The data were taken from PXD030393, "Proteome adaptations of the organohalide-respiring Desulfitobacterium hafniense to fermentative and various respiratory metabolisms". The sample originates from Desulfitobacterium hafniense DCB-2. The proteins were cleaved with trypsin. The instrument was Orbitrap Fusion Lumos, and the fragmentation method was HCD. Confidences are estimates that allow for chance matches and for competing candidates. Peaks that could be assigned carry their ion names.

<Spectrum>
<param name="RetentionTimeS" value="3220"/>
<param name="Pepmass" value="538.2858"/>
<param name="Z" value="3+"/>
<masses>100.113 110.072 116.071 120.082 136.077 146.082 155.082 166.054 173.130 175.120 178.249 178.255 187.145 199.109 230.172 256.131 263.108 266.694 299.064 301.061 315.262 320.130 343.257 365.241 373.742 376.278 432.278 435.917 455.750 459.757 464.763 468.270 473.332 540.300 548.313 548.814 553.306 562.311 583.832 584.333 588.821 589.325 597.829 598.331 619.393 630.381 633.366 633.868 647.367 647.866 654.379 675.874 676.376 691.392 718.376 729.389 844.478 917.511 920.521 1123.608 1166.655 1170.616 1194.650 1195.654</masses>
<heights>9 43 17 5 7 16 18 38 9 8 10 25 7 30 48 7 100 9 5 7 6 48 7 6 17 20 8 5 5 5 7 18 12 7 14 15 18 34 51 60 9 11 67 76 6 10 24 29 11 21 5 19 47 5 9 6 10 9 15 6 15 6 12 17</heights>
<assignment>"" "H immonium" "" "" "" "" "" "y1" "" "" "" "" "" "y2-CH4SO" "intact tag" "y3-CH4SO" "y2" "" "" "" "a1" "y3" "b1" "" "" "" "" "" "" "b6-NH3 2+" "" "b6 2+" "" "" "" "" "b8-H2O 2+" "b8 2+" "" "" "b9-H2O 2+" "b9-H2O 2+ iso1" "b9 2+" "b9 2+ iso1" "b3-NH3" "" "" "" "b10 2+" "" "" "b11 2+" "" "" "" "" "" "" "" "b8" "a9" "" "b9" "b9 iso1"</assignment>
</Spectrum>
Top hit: [TMT6plex]-IHRPSDTSAVGPM[Oxidation]
Posterior probability: 99%
PTMs: a TMT 6/10/11-plex tag on the N-terminus and oxidation on M13 | Chemical formula: C65[13C]4H114N19[15N]O22S | Monoisotopic mass: 1611.8242 Da | Intensity explained: 53% | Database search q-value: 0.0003 | Protein: Urocanate reductase (Dhaf_4309, B8FUP4) | Precursor neutral mass: 1611.836 Da | Order not fixed by the main ion series: H2-D6, T7-S8